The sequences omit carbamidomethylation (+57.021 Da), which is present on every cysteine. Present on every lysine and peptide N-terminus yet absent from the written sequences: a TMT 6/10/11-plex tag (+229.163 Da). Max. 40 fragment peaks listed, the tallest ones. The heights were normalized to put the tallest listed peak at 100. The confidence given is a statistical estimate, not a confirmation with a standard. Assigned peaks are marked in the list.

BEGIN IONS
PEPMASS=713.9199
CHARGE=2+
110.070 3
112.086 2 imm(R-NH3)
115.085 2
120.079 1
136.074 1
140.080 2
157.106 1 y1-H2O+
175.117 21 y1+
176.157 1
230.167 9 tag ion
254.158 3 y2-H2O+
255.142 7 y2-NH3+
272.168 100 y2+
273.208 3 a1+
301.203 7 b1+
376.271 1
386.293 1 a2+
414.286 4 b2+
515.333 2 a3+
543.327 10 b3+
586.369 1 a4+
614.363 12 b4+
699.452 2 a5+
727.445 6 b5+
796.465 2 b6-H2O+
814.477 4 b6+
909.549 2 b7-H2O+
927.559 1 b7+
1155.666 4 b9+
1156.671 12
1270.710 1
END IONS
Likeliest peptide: ALEAISLLDPR (99%)
Mods: only the fixed ones | Precursor error: -9.9 ppm | Matched intensity: 89% | Cleavages seen: 9 of 10 | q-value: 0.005 | Precursor neutral mass: 1425.825 Da | Order not shown by the fragments: L8-D9

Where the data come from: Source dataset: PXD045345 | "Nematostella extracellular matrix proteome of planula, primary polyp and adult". Sample: Nematostella vectensis. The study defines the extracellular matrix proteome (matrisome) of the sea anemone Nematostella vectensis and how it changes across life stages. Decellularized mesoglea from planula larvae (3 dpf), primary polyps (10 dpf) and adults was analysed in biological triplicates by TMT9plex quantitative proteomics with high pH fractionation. Sample details: material: decellularized mesoglea (extracellular matrix). The proteins underwent trypsin digestion. Analysis was carried out on Q Exactive.